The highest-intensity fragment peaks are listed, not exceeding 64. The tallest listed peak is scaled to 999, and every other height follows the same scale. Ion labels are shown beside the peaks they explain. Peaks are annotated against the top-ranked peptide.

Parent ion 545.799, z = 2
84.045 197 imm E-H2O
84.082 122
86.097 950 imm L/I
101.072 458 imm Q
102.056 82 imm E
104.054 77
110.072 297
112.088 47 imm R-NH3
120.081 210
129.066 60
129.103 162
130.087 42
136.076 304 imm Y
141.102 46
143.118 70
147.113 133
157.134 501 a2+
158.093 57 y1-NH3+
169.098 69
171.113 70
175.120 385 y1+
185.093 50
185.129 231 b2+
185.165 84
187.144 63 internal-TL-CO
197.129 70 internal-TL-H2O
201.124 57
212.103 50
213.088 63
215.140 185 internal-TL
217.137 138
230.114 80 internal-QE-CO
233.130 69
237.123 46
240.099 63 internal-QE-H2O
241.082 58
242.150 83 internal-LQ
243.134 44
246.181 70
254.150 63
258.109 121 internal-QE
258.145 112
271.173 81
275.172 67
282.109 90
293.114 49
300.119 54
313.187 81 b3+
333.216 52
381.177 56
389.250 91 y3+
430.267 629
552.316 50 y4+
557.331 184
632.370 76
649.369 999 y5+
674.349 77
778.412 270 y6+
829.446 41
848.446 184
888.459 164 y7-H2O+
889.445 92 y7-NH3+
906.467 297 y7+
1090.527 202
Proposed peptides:
1) ALQEPYTLR - confident, 99%
Formula: C49H79N13O15
Matched intensity: 59%
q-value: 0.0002
Protein: MIO-dependent tyrosine 2,3-aminomutase (SRIMR7_04865, A0ABY3YUN7)
Position in protein: 276-284
Species: Streptomyces rimosus
Measured neutral mass: 1089.583 Da
Residues the ladder does not order: A1-L2, T7-L8

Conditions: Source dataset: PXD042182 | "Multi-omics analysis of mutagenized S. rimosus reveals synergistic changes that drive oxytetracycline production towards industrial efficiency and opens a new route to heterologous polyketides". The specimen is from Streptomyces rimosus subsp. rimosus. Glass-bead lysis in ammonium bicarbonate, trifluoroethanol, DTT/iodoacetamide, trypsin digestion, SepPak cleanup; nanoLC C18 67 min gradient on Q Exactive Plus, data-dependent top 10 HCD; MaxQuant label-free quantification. Sample details: material: cells. Digestion: trypsin. Fragments with a clear isotope pattern were recalculated as singly charged ions.